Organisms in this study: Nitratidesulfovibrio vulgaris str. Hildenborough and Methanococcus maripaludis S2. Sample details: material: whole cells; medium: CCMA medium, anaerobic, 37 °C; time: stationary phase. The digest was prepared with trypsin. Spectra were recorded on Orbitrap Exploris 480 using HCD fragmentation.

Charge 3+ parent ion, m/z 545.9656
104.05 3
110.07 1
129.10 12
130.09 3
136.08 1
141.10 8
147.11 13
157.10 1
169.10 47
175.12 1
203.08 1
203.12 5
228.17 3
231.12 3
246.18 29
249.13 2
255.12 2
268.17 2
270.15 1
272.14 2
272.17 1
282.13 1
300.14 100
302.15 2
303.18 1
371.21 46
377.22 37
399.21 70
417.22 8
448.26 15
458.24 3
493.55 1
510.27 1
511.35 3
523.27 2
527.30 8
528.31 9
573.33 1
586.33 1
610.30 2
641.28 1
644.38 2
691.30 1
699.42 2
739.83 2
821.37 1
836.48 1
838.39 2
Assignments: nothing assigned
Likeliest peptide: unidentified
Precursor neutral mass: 1634.875 Da